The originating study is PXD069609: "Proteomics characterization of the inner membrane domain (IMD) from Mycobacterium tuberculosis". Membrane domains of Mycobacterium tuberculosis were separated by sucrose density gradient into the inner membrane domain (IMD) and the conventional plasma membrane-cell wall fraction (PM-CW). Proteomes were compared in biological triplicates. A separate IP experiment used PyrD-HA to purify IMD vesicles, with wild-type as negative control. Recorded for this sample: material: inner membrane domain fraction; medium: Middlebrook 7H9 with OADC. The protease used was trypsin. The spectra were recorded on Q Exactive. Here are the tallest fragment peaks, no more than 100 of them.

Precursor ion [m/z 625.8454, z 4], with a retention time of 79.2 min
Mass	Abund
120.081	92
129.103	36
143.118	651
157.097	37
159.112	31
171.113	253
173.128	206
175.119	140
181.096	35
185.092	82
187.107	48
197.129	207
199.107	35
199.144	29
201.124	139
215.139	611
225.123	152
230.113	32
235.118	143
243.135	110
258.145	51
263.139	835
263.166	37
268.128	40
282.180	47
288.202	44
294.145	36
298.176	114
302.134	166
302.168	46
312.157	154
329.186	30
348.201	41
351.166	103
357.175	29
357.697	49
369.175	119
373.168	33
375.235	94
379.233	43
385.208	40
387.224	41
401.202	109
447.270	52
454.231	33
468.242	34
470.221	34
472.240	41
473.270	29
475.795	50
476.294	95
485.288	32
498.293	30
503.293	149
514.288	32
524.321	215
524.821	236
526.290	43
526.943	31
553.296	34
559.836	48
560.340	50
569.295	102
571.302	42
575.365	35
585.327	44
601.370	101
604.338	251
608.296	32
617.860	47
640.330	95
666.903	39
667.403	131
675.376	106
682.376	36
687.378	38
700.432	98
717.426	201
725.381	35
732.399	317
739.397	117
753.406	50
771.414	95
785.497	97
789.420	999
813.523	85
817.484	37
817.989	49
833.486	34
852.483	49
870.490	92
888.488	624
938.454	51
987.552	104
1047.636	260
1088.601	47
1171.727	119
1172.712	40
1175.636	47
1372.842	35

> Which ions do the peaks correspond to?
y1 +R = 175.12; y2 +I = 288.20; y3 +S = 375.24; y4 +Q = 503.29; y5 +T = 604.34; y6 +A = 675.38; y7 +G = 732.40; y8 +G = 789.42; y9 +V = 888.49; y10 +V = 987.55; y11 +T = 1088.60; y12 +S = 1175.64; y14++ +PT = 687.38; b2 +GI = 171.11; b3 +S = 258.15; b4 +D = 373.17; b5 +V = 472.24; b6 +V = 571.30; b8 +LS = 771.41; b9 +V = 870.49; y4-H2O = 485.29; y6-H2O++ = 329.19; y7-H2O++ = 357.70; b5-H2O = 454.23; b6-H2O = 553.30; b8-H2O = 753.41; b9-H2O = 852.48; a2 = 143.12; int. GAT = 230.11; int. SDV = 302.13; int. ASPT = 357.18; int. STVV = 387.22; int. SDVV = 401.20; int. PTSTVV = 585.33

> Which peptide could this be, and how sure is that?
GISDVVLSVVASPTSTVVGGATQSIR, 99%